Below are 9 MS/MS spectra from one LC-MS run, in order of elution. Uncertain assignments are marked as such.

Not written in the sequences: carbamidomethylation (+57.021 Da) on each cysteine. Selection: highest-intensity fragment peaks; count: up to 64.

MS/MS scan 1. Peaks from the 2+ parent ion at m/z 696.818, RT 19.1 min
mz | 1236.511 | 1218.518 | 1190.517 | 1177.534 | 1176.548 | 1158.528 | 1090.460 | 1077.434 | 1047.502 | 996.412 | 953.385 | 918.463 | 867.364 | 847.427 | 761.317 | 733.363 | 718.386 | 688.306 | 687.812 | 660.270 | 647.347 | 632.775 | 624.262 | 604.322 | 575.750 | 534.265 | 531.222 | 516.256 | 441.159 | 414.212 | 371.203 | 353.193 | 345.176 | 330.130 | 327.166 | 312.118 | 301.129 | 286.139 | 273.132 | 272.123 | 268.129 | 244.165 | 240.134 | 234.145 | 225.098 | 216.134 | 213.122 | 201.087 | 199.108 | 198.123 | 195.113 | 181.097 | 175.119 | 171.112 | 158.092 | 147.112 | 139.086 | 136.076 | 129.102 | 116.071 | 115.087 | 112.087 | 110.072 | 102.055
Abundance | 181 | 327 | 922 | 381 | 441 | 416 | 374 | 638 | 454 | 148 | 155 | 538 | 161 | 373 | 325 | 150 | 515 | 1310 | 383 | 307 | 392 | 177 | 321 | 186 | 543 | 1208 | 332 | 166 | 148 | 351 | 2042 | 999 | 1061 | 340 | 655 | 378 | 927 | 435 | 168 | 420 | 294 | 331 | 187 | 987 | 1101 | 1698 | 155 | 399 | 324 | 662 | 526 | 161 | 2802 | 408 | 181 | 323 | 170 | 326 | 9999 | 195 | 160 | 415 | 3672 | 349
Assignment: KNHEEEMNALR, carrying a sodium ion in place of a proton (+21.982 Da) at an undetermined site (75%)
Precursor neutral mass: 1391.621 Da
Fragment matches: E immonium at 102.055 | H immonium at 110.072 | R-NH3 immonium at 112.087 | y1-NH3 at 158.092 | y1 at 175.119 | y9(2+) at 575.750 | y5 at 604.322 | y10-NH3(2+) at 624.262 | y10(2+) at 632.775 | b5 at 660.270 | precursor-H2O(2+) at 687.812 | precursor-NH3(2+) at 688.306 | y6 at 733.363 | y8-NH3 at 996.412 | a10 at 1190.517 | b10 at 1218.518

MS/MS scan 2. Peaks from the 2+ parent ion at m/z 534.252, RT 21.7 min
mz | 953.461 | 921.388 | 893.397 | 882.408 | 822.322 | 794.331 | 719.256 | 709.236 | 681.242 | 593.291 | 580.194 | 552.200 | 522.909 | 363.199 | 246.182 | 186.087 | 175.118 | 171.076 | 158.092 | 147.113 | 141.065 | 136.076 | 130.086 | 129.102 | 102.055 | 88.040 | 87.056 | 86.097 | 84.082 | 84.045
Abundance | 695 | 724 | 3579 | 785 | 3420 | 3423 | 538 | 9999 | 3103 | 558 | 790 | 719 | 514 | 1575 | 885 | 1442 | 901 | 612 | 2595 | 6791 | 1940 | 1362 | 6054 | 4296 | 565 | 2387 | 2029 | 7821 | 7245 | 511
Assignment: NADQEELVK with a sodium ion in place of a proton (+21.982 Da); the site is not settled (90%)
Species: Homo sapiens; Precursor neutral mass: 1066.489 Da
Fragment matches: E-H2O immonium at 84.045 | K-NH3 immonium at 84.082 | L/I immonium at 86.097 | a1 at 87.056 | E immonium at 102.055 | y1-H2O at 129.102 | y1-NH3 at 130.086 | y1 at 147.113 | a2 at 158.092 | b2 at 186.087 | y2 at 246.182 | a5 at 552.200 | b5 at 580.194 | a6 at 681.242 | b6 at 709.236 | a7 at 794.331 | b7 at 822.322 | y7 at 882.408 | a8 at 893.397 | b8 at 921.388 | y8 at 953.461

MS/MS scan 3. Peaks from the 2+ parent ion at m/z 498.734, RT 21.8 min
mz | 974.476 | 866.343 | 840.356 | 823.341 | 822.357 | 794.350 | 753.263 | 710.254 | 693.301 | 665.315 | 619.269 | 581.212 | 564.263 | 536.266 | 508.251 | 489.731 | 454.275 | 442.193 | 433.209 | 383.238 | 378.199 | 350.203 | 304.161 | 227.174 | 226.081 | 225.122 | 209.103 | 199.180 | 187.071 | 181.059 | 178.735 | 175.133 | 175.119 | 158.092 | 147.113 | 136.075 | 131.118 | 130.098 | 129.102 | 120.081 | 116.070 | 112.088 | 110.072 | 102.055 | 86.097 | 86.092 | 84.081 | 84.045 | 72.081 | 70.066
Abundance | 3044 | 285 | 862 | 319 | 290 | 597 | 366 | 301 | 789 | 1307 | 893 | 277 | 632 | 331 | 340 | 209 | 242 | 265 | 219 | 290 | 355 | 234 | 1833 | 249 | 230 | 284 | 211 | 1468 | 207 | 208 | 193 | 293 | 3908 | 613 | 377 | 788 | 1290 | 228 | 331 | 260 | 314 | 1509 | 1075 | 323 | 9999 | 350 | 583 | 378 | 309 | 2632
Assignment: LLEGEEER and a sodium ion in place of a proton (+21.982 Da), position not fixed by the fragments (90%)
Precursor neutral mass: 995.453 Da
Fragment matches: E-H2O immonium at 84.045 | L/I immonium at 86.097 | E immonium at 102.055 | R-NH3 immonium at 112.088 | y1-NH3 at 158.092 | y1 at 175.119 | int. GE at 187.071 | a2 at 199.180 | b2 at 227.174 | y2 at 304.161 | a3 at 350.203 | b3 at 378.199 | y3 at 433.209 | y7(2+) at 442.193 | precursor-H2O(2+) at 489.731 | a5 at 536.266 | b5 at 564.263 | y5 at 619.269 | a6 at 665.315 | b6 at 693.301 | y6-NH3 at 753.263 | a7 at 794.350 | b7 at 822.357 | y7-NH3 at 866.343

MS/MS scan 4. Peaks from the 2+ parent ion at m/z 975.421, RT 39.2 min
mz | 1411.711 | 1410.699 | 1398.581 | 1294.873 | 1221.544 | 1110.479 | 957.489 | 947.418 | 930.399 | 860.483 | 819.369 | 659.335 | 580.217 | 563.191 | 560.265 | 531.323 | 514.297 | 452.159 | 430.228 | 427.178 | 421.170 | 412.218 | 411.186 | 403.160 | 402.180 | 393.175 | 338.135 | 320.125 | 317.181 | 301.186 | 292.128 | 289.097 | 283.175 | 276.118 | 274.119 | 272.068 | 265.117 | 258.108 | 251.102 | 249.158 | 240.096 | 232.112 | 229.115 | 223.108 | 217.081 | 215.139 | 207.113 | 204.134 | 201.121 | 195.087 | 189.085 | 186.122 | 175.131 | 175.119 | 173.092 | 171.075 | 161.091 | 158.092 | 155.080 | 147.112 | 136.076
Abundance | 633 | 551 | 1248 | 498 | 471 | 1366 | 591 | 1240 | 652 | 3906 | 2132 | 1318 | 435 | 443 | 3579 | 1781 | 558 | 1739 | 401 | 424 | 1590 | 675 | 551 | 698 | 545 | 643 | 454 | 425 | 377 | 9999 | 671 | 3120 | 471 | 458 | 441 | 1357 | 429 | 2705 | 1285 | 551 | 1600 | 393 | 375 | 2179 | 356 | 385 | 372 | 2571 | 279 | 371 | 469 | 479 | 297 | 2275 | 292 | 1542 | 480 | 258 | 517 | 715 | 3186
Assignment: no reliable match
Precursor neutral mass: 1948.827 Da

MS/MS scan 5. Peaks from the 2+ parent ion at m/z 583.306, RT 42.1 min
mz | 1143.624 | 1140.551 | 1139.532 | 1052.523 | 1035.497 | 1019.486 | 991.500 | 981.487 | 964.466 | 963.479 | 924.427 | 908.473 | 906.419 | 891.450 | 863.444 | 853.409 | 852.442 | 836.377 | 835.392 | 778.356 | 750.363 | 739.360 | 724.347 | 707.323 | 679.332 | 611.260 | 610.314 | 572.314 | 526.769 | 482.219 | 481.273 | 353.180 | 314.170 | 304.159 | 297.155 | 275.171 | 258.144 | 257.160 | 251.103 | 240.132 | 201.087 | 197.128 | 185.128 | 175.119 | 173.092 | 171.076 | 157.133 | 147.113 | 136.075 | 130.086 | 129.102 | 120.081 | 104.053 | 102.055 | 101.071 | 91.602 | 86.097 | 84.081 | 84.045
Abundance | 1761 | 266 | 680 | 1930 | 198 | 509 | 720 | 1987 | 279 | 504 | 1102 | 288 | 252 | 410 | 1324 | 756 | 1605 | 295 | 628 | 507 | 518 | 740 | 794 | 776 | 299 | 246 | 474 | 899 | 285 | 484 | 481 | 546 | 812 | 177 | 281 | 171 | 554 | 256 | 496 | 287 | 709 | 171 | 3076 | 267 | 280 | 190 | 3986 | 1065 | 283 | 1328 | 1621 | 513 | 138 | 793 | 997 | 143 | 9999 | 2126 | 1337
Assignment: LAELEEALQK and a sodium ion in place of a proton (+21.982 Da), position not fixed by the fragments (90%)
Species: Homo sapiens; Precursor neutral mass: 1164.597 Da
Fragment matches: E-H2O immonium at 84.045 | K-NH3 immonium at 84.081 | L/I immonium at 86.097 | Q immonium at 101.071 | E immonium at 102.055 | y1-H2O at 129.102 | y1-NH3 at 130.086 | y1 at 147.113 | a2 at 157.133 | int. AE-CO at 173.092 | b2 at 185.128 | int. AE at 201.087 | y2-H2O at 257.160 | y2-NH3 at 258.144 | y2 at 275.171 | b3 at 314.170 | y9(2+) at 526.769 | y5 at 610.314 | a6 at 679.332 | b6 at 707.323 | y6 at 739.360 | a7 at 750.363 | b7 at 778.356 | y7 at 852.442 | a8 at 863.444 | b8 at 891.450 | y8-H2O at 963.479 | y8-NH3 at 964.466 | y8 at 981.487 | y9-NH3 at 1035.497 | y9 at 1052.523

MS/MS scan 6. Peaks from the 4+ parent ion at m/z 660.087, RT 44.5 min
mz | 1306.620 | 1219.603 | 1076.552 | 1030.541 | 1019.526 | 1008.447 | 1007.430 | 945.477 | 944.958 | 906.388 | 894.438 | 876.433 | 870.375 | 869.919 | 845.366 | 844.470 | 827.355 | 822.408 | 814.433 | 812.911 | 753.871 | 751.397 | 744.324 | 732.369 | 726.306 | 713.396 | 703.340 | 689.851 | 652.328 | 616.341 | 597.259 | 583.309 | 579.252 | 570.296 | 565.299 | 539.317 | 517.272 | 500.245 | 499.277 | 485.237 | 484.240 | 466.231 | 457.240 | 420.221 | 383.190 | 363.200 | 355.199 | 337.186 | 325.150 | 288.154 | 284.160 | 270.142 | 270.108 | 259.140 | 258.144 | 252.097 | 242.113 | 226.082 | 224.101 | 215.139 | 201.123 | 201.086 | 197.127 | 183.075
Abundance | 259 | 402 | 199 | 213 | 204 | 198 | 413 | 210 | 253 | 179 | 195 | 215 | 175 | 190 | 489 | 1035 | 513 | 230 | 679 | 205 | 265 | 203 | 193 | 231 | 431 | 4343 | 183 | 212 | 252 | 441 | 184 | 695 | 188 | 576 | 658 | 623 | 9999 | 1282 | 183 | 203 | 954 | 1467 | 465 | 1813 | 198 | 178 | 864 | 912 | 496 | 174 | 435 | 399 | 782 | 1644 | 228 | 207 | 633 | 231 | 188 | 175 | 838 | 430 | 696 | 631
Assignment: EASITVSVLHGTHSGPSYTPVPGSTR (90%)
Modifications: none; Bonds covered: 7 of 25; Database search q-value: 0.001; Species: Homo sapiens; Precursor neutral mass: 2636.319 Da
Fragment matches: b2-H2O at 183.075 | int. PV at 197.127 | b2 at 201.086 | int. SI at 201.123 | int. IT at 215.139 | int. SGP-H2O at 224.101 | int. SGP at 242.113 | y5(2+) at 259.140 | b3-H2O at 270.108 | int. TVS-H2O at 270.142 | int. TVS at 288.154 | y3 at 363.200 | b4-H2O at 383.190 | y4 at 420.221 | b5-H2O at 484.240 | y5-NH3 at 500.245 | y5 at 517.272 | b6-H2O at 583.309 | y6 at 616.341 | y7 at 713.396 | y8 at 814.433

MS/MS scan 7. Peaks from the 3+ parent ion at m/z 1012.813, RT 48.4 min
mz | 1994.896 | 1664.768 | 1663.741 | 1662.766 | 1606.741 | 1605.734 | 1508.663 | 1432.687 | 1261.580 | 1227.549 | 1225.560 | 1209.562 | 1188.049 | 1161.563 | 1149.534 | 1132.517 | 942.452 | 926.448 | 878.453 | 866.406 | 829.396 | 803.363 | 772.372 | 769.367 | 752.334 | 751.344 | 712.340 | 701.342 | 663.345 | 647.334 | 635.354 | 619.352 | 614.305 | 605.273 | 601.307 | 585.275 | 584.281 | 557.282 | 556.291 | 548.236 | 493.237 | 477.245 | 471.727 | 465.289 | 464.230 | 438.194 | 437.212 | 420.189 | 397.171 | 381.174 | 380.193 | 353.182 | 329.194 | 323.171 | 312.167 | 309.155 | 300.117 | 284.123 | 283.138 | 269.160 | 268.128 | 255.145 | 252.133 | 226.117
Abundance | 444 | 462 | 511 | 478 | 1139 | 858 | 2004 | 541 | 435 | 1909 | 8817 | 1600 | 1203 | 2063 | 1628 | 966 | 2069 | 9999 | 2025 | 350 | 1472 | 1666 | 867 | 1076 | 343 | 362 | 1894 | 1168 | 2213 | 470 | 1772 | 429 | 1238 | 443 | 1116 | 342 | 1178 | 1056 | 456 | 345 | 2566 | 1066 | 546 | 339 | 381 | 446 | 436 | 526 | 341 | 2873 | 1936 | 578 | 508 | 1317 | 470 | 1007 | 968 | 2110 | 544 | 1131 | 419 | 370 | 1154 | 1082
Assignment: GLP(ox)GPPGAPGPQGFQGPPGEP(ox)GEPGASGPMGPR (15%); alternatively GLP(ox)GPPGAPGPQGFQGPPGEPGEP(ox)GASGPMGPR (15%)
The fragments leave the site open.
Precursor neutral mass: 3035.417 Da
Fragment matches (top candidate): int. PQ at 226.117 | int. GPP at 252.133 | y2-NH3 at 255.145 | int. P(ox)GP at 268.128 | int. GPQ at 283.138 | int. PGE at 284.123 | int. GEP(ox) at 300.117 | int. GPPG at 309.155 | y3-NH3 at 312.167 | b4-H2O at 323.171 | y3 at 329.194 | int. PGPQ at 380.193 | int. PPGE at 381.174 | int. PGEP(ox) at 397.171 | int. PGPQG at 437.212 | int. PPGAPG at 477.245 | int. P(ox)GPPGA at 493.237 | y5 at 557.282 | int. PGPQGF at 584.281 | y6 at 614.305 | b8 at 663.345 | y7 at 701.342 | y8 at 772.372 | y17(2+) at 803.363 | y9 at 829.396 | y10 at 926.448 | y13 at 1225.560 | y16 at 1508.663 | y17 at 1605.734 | y17 13C at 1606.741 | y18 at 1662.766 | y21 at 1994.896

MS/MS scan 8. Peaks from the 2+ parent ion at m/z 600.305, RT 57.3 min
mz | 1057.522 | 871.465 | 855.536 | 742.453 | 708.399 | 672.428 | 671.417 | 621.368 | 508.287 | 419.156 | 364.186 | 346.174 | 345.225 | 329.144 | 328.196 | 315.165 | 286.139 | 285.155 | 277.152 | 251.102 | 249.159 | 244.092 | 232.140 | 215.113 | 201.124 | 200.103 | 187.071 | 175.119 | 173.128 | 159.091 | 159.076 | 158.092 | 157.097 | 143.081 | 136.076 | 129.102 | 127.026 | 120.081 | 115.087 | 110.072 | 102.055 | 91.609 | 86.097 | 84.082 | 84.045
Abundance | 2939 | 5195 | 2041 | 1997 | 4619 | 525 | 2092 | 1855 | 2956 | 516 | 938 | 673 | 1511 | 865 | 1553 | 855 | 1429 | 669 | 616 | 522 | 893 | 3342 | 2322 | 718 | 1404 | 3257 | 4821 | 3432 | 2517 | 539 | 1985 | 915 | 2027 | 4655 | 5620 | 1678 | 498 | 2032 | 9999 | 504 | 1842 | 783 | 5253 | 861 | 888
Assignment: (carb)-VGEYSLYIGR (90%)
Modifications: carbamylation on the N-terminus; Bonds covered: 9 of 9; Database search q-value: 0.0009; Species: Homo sapiens; Precursor neutral mass: 1198.595 Da
Fragment matches: E-H2O immonium at 84.045 | L/I immonium at 86.097 | E immonium at 102.055 | a1 at 115.087 | Y immonium at 136.076 | b1 at 143.081 | y1-NH3 at 158.092 | int. GE-CO at 159.076 | int. SL-CO at 173.128 | y1 at 175.119 | int. GE at 187.071 | b2 at 200.103 | int. SL at 201.124 | y2-NH3 at 215.113 | y2 at 232.140 | int. LY-CO at 249.159 | int. YS at 251.102 | int. LY at 277.152 | y3-NH3 at 328.196 | b3 at 329.144 | y3 at 345.225 | int. YSL-H2O at 346.174 | int. YSL at 364.186 | y4 at 508.287 | y5 at 621.368 | y6 at 708.399 | y7 at 871.465 | y9 at 1057.522

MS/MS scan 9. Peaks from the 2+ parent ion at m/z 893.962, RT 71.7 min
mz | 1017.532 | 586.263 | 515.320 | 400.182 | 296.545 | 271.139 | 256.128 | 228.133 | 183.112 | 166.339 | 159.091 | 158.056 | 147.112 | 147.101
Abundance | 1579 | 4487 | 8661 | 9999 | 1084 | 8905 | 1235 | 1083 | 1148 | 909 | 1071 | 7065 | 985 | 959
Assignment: (carb)-NLEWIAGGTWTPSALK (40%)
Precursor neutral mass: 1785.909 Da
Fragment matches: y1 at 147.112 | b1 at 158.056 | W immonium at 159.091 | int. PSA at 256.128 | b2 at 271.139 | b3 at 400.182 | y5 at 515.320 | b4 at 586.263 | y10 at 1017.532

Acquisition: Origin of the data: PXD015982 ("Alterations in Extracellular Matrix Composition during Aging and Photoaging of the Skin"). The sample under study is from Homo sapiens. Cryo-milled skin was extracted step-wise into a cellular fraction (NaCl/CHAPS), a soluble ECM fraction (chaotrope) and an insoluble ECM fraction (CNBr digest). Each fraction was digested by FASP with trypsin and analysed by nanoLC C18 120-min gradient on an LTQ Orbitrap Velos with top-20 CID. Proteolytic enzyme: trypsin. Measured on LTQ Orbitrap Velos.